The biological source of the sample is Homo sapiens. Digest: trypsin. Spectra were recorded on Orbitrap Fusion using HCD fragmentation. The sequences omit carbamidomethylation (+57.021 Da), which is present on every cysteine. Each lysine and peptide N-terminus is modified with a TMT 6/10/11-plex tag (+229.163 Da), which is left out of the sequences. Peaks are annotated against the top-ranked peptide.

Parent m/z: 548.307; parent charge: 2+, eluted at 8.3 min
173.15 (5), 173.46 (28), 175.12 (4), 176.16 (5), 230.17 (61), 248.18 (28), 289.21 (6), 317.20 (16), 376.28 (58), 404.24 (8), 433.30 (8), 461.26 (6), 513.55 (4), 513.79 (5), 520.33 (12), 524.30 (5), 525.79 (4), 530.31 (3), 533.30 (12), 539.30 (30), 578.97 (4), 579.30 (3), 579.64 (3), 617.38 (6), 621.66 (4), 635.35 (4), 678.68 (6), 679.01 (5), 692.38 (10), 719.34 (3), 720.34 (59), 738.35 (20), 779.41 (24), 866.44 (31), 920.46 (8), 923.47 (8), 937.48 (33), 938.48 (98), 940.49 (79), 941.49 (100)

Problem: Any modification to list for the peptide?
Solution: No, none to report.

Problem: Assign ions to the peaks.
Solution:
376.28 y(1) +K
635.35 y(4) +SGD
692.38 y(5) +G
779.41 y(6) +S
317.20 b(1) +S
404.24 b(2) +S
461.26 b(3) +G
720.34 b(6) +SGD
530.31 y(3)-H2O
289.21 a(1)
539.30 prec-H2O^2
230.17 intact tag

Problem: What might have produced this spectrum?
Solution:
1. SSGSGDK: highly likely

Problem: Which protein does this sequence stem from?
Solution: Isoform 3 of Calcium-binding tyrosine phosphorylation-regulated protein (CABYR, O75952-3), residues 345 to 351 (other genes whose proteins hold it: 1).

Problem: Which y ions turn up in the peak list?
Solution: y1, y4, y5 and y6.

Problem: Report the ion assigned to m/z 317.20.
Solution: At m/z 317.20 the ion is b(1), which denotes the first residue (S), charge 1+.

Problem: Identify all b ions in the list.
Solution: b1, b2, b3 and b6.